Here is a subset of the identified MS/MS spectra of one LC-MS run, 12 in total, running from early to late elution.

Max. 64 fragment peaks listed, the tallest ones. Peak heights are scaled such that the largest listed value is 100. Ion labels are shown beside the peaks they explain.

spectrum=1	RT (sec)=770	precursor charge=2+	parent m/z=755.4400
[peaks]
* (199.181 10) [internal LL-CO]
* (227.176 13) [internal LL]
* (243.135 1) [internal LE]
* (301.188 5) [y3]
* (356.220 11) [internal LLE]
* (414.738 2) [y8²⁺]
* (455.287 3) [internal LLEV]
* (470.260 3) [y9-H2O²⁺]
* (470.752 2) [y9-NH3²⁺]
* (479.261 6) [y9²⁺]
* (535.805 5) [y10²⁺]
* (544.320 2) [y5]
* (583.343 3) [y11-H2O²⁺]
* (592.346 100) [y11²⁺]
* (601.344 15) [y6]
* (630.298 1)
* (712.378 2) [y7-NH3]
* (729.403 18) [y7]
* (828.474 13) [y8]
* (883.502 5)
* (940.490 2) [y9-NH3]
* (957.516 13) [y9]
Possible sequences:
* IGRLLEVQGSRPGK (confidence 90%)
Mods: none
Error: -8.8 ppm
Backbone bonds with an ion: 8 of 13

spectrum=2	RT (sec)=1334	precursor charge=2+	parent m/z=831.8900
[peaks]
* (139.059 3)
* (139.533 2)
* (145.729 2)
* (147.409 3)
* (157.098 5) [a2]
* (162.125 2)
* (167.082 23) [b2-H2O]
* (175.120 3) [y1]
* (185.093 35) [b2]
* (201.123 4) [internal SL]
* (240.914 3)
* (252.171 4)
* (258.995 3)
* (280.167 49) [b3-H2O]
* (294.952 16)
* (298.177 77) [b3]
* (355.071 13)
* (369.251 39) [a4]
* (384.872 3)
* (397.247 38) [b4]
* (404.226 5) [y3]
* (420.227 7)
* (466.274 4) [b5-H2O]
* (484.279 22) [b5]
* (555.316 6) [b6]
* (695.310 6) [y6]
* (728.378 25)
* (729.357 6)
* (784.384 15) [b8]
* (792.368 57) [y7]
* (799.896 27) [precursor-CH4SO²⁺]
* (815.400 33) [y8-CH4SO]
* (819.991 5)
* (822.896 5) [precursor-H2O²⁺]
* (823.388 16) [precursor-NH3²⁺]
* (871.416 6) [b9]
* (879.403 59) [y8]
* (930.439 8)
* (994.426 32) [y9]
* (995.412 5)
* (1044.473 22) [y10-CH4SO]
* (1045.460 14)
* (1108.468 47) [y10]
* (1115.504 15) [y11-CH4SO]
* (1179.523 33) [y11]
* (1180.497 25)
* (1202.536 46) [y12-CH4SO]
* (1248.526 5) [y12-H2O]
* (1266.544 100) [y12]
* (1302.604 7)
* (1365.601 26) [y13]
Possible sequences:
* PSLVSANDSPSGM(ox)QTR (confidence 99%)
Mods: oxidation on M13
Error: -1.5 ppm
Backbone bonds with an ion: 11 of 15

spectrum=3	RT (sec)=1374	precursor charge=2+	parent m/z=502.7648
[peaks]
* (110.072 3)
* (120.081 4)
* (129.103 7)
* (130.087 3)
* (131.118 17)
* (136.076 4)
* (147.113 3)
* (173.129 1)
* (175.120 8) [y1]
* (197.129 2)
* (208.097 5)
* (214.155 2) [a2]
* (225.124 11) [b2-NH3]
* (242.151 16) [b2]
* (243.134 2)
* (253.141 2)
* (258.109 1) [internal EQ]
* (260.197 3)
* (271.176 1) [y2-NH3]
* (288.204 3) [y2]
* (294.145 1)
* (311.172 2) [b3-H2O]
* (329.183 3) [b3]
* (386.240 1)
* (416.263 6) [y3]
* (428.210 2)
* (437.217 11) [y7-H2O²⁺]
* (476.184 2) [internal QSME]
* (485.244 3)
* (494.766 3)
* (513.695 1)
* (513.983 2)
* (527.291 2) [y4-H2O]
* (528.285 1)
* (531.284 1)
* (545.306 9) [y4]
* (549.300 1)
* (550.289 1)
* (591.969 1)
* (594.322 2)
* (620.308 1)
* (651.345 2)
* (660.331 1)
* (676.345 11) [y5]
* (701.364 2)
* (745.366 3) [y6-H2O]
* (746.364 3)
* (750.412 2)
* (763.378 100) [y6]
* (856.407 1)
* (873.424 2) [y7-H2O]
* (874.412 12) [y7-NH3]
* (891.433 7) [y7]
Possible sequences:
* LQSMEQIR (confidence 99%)
Mods: none
Error: +3.0 ppm
Backbone bonds with an ion: 7 of 7

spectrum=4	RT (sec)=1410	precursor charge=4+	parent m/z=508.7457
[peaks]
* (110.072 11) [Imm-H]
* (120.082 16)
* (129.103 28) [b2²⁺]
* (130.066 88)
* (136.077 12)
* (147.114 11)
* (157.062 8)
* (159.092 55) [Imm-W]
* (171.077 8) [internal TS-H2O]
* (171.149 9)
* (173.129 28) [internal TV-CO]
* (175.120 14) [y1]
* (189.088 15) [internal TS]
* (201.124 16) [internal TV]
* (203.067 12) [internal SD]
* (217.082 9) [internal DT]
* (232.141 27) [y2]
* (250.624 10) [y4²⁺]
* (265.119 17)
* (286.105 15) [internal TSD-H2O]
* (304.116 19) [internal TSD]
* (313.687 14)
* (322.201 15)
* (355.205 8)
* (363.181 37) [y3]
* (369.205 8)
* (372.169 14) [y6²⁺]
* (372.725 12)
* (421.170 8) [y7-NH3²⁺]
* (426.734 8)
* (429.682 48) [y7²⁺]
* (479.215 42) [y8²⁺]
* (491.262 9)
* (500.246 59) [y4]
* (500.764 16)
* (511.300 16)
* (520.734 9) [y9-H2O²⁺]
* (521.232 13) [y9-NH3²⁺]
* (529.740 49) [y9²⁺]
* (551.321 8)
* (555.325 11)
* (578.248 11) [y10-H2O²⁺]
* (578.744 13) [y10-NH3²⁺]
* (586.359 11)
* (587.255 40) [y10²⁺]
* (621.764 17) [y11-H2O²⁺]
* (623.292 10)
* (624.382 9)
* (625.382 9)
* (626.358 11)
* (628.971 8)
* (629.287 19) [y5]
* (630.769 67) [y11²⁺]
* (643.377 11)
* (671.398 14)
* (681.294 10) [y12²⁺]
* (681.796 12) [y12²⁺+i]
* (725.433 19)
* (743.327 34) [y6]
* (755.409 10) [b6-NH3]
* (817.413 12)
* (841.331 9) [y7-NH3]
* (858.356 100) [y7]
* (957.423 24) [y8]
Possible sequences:
* KKVEWTSDTVDNEHMGR (confidence 99%)
Mods: none
Error: +2.8 ppm
Backbone bonds with an ion: 13 of 16

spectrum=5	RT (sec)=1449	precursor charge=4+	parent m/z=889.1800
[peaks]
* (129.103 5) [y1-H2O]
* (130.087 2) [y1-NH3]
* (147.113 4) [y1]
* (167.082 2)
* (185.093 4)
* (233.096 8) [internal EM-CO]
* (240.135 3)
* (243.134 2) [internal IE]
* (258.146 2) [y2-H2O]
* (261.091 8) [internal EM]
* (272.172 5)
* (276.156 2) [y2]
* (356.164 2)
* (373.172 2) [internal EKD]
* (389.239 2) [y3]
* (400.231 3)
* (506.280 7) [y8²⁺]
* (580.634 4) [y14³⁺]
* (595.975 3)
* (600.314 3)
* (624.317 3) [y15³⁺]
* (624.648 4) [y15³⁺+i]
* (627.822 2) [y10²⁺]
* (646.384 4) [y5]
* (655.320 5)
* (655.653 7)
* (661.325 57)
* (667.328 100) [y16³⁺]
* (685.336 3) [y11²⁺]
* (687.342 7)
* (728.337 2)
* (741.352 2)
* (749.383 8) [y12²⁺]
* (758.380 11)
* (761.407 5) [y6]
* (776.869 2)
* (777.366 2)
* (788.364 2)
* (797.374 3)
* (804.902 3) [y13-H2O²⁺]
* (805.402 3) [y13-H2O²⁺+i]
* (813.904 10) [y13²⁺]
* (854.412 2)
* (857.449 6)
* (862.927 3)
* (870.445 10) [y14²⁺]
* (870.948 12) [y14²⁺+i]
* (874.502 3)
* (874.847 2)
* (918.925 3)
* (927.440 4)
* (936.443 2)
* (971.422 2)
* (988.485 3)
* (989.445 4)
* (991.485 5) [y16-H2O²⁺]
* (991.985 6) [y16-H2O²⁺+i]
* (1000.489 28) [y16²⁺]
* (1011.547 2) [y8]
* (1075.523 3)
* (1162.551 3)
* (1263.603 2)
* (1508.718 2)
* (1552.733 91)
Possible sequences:
* (carb)-GNMFIKMPHPETKEMIEKDQDHLDKEIEK (confidence 90%)
Mods: carbamylation on the N-terminus
Error: -4.0 ppm
Backbone bonds with an ion: 13 of 28

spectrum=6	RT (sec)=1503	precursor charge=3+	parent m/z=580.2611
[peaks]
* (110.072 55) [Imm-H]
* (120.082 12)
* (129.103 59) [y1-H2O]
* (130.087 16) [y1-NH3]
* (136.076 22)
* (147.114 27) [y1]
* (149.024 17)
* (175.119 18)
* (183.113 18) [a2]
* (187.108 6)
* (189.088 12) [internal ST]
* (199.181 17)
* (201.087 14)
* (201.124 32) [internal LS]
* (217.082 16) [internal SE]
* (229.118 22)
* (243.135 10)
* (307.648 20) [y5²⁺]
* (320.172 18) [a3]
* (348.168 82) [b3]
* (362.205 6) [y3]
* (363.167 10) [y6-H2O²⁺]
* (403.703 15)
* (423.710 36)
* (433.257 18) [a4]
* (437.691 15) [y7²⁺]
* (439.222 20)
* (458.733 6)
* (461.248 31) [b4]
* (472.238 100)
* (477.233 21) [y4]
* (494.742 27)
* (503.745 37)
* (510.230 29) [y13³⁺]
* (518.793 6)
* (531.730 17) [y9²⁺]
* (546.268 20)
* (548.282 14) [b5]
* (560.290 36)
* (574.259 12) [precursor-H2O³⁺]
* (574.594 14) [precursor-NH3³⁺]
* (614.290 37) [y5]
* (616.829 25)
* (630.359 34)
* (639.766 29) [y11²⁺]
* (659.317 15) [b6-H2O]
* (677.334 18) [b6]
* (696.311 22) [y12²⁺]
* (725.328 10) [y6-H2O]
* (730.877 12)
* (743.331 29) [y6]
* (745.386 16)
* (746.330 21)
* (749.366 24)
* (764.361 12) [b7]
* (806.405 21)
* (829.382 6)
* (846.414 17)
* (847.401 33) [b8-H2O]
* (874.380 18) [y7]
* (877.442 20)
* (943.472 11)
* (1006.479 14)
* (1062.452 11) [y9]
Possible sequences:
* (pyro)-QVHLSESTMEHDNTK (confidence 99%)
Mods: cyclisation to pyroglutamate on the N-terminus
Error: -0.8 ppm
Backbone bonds with an ion: 12 of 14

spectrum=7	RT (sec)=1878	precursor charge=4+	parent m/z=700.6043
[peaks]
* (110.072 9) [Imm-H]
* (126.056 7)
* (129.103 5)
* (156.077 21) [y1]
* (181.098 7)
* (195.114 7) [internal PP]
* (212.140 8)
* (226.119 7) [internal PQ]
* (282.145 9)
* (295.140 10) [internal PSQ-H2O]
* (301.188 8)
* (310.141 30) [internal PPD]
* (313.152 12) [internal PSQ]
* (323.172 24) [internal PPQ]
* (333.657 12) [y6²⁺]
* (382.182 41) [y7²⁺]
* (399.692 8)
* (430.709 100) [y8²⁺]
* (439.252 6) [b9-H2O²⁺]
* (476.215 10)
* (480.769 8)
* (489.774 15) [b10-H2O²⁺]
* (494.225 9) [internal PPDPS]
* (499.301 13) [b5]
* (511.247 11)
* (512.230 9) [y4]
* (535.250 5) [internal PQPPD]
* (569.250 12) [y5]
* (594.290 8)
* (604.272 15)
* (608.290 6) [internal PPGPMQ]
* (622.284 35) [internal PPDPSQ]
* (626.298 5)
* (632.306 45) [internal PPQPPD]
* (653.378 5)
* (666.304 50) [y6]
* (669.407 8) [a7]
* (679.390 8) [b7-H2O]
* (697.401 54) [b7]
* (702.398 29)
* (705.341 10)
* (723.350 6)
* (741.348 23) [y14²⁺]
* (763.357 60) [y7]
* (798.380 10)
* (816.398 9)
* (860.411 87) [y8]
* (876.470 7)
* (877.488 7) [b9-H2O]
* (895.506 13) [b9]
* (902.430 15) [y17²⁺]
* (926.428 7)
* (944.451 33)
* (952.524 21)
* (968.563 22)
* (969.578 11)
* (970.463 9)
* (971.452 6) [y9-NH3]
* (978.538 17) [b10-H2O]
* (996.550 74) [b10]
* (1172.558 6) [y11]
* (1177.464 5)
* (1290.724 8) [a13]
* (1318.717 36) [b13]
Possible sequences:
* RATLGPTPTTPPQPPDPSQPPPGPMQH (confidence 90%)
Mods: none
Error: +2.5 ppm
Backbone bonds with an ion: 12 of 26

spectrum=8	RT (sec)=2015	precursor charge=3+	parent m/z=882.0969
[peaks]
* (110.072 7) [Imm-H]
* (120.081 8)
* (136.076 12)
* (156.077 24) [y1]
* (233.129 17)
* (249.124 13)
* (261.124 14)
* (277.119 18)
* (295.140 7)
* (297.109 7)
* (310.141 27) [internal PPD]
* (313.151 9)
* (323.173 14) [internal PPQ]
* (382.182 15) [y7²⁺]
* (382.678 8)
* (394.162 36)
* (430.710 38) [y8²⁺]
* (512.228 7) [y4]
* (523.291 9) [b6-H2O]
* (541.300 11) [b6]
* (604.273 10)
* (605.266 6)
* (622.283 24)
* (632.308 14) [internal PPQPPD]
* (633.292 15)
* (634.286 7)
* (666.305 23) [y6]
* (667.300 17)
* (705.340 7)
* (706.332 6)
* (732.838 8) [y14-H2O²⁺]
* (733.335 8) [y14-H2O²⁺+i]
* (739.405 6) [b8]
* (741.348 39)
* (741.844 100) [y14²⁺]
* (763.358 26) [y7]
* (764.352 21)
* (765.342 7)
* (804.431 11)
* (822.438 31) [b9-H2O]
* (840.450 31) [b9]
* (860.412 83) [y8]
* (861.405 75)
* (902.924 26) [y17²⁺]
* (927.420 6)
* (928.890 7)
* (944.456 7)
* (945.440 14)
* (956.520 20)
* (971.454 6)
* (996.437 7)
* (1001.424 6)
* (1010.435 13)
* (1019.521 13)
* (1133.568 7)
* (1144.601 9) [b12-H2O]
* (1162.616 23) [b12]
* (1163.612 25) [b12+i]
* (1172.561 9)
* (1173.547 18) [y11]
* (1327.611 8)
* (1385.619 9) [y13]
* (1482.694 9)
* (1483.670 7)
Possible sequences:
* ATLGPTPTTPPQPPDPSQ(deam)PPPGPMQH (confidence 90%)
Mods: deamidation on Q18
Error: +1.9 ppm
Backbone bonds with an ion: 11 of 25

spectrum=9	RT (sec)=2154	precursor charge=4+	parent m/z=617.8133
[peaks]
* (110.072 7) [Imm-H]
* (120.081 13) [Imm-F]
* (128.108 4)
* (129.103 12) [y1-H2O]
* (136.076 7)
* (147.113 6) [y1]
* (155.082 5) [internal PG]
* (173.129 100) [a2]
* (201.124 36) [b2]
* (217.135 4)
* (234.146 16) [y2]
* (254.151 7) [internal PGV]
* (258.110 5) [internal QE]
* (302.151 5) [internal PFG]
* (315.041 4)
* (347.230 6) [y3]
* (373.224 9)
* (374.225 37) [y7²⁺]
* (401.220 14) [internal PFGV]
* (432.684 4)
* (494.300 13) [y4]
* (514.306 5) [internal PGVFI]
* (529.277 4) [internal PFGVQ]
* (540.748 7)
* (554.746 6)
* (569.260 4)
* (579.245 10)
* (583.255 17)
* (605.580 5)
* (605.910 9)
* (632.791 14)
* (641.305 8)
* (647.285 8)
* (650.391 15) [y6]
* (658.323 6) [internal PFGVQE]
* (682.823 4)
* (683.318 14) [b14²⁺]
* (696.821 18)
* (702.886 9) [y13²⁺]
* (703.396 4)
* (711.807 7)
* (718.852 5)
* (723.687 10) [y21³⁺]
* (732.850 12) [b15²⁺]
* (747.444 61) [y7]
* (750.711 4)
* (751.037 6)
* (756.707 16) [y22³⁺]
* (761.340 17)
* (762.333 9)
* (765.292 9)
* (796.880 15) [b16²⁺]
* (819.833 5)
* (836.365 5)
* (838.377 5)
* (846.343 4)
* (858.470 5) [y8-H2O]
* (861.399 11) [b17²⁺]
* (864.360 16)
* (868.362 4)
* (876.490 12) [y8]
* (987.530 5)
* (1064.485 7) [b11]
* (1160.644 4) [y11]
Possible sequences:
* SIVGGSDHSSHPFGVQEPGVFISK (confidence 99%)
Mods: none
Error: +4.4 ppm
Backbone bonds with an ion: 13 of 23

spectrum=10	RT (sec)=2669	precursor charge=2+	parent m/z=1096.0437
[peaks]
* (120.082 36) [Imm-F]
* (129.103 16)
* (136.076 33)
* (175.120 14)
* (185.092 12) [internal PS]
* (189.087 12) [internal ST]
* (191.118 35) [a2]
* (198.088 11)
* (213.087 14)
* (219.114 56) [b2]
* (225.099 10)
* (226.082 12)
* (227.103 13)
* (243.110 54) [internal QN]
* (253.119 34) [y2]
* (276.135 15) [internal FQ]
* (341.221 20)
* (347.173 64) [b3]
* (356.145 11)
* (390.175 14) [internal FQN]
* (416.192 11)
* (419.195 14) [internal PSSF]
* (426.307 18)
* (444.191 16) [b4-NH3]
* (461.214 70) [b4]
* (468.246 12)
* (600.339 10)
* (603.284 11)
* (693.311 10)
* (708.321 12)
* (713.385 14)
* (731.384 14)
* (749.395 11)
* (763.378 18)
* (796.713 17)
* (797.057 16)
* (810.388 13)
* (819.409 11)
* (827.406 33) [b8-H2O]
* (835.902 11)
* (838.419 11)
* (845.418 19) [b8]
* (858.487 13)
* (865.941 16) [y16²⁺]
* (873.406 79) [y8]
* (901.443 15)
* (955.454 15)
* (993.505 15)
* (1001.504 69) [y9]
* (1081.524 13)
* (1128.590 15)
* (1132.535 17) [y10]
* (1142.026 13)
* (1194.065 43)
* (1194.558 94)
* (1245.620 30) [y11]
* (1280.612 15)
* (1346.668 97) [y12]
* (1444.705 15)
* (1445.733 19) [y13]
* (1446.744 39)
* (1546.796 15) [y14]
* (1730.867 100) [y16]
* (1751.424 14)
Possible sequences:
* AFQNPSTVTLMKPSSFTTSF (confidence 99%)
Mods: none
Error: +2.8 ppm
Backbone bonds with an ion: 11 of 19

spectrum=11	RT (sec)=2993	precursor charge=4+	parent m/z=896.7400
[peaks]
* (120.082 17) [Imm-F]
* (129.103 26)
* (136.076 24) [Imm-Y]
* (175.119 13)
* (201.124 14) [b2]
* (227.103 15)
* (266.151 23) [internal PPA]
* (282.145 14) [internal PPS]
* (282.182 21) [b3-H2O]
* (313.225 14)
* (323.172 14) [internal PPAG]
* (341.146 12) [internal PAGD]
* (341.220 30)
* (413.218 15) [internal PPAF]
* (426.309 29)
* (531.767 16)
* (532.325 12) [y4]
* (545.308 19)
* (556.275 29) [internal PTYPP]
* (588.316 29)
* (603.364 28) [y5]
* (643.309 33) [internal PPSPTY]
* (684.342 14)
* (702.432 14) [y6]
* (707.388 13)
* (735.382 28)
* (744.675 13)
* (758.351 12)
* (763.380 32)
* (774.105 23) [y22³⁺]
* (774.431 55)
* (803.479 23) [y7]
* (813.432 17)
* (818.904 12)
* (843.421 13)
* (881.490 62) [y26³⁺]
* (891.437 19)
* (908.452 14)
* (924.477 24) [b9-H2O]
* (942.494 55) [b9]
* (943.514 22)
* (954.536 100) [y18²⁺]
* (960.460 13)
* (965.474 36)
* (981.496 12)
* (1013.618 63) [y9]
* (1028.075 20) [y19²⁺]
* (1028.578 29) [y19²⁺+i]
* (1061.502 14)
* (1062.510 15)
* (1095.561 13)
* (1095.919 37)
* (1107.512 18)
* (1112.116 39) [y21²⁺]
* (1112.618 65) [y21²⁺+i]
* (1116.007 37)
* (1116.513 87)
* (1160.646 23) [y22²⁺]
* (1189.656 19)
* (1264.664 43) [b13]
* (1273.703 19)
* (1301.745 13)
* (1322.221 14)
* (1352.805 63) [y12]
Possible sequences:
* ISVPPSPTYPPAGPPAFPAGDSKPELPLTVAIRPF (confidence 90%)
Mods: none
Error: +5.1 ppm
Backbone bonds with an ion: 12 of 34

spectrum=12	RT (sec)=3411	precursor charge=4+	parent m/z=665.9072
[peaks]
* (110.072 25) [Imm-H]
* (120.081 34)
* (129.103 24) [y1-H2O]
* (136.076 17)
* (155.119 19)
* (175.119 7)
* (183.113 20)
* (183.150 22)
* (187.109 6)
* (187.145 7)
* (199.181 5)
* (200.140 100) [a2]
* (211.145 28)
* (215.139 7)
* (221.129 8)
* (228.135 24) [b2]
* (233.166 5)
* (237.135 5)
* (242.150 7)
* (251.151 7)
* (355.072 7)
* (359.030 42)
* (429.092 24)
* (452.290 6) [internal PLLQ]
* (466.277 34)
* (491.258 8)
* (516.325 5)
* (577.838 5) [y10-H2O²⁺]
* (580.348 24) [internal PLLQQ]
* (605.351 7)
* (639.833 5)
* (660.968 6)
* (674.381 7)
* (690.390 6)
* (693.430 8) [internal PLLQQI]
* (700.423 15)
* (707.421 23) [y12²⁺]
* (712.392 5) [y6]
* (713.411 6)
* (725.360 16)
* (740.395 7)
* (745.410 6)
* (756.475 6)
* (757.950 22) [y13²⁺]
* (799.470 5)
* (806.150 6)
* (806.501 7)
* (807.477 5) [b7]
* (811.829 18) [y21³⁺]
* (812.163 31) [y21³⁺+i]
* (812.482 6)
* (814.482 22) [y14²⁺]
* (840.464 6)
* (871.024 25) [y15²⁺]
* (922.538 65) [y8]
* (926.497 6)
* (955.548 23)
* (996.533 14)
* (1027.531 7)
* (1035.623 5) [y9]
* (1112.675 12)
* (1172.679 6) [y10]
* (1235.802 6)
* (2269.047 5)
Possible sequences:
* NIPLLQQILLTLQHLPLTVDHLK (confidence 90%)
Mods: none
Error: +7.8 ppm
Backbone bonds with an ion: 10 of 22

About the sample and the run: Species of origin: Homo sapiens. The method of fragmentation was HCD.